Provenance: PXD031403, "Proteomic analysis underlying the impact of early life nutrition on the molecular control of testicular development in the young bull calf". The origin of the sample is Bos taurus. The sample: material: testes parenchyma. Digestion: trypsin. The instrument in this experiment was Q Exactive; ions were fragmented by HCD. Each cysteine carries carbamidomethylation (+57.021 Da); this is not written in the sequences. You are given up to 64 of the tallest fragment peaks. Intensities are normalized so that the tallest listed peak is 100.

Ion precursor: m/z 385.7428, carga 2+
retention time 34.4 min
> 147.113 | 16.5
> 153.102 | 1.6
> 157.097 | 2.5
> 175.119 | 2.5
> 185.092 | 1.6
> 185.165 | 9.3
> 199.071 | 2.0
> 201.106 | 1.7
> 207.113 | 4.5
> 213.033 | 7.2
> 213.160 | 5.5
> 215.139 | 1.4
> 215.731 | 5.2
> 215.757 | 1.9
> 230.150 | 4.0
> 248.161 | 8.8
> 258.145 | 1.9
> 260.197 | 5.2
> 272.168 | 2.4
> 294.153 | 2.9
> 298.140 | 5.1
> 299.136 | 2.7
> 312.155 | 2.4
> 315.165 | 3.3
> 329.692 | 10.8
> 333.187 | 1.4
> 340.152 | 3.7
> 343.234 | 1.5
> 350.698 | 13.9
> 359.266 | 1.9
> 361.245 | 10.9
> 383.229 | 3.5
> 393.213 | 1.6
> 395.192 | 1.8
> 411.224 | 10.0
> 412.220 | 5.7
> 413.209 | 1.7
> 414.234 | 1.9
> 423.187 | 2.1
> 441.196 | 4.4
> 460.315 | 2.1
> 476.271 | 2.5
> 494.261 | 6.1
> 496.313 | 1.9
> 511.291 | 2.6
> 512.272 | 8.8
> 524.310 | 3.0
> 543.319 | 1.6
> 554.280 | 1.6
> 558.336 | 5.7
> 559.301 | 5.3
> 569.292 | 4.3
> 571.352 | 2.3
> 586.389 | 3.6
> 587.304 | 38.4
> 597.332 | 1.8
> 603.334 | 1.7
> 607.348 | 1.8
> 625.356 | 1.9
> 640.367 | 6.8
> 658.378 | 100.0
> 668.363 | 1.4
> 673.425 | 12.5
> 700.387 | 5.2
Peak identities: y1 at 147.113, y6 at 673.425, b5-NH3 at 494.261, b4 at 412.220, y2 at 260.197, y5 at 586.389, b3 at 299.136, b5 at 511.291, a2 at 157.097, y3 at 359.266, b6-NH3 at 607.348, b4-NH3 at 395.192, b2 at 185.092
Leading candidate: PSNLVLK
Est. probability: 98%
Formula: C35H63N9O10 | Calculated monoisotopic mass: 769.4698 Da | Error: +1.6 ppm | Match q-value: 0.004 | From protein: Peptidyl-prolyl cis-trans isomerase (PPIL4, F1N6W2) | Taxon: Bos taurus | Neutral mass: 769.471 Da | Residues the ladder does not order: none